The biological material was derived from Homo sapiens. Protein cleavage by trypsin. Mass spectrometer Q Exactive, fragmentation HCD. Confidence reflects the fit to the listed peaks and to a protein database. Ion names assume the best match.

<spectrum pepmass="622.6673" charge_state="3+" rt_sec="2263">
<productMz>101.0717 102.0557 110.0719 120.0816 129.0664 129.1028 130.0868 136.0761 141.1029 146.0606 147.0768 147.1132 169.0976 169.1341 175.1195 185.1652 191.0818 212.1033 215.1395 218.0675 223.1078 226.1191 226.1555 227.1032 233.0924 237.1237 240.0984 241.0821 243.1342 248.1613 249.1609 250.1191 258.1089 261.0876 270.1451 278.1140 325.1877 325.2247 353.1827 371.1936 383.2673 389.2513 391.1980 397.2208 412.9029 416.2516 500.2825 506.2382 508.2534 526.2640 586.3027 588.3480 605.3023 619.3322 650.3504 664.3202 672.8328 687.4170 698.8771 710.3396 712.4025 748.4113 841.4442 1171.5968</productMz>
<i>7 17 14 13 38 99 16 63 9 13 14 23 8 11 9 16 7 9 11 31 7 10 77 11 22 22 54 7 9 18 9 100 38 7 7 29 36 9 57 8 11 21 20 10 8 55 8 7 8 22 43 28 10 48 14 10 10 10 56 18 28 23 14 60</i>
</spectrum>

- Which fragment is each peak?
  147.1132 [y1 +K], 389.2513 [y2 +K[GG]], 588.3480 [y4 +AQ], 687.4170 [y5 +V], 1171.5968 [y9], 586.3027 [y9 2+], 650.3504 [y10 2+ +K], 698.8771 [y11 2+ +P], 748.4113 [y12 2+ +V], 258.1089 [b2 +EQ], 371.1936 [b3 +I], 129.1028 [y1-H2O], 130.0868 [y1-NH3], 500.2825 [y3-NH3], 240.0984 [b2-H2O], 241.0821 [b2-NH3], 353.1827 [b3-H2O], 102.0557 [a1], 325.2247 [VPK internal], 710.3396 [PKPEEE internal], 101.0717 [immonium Q]

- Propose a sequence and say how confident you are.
  EQIVPKPEEEVAQK[GG]K (90%)

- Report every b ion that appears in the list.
  b2 and b3.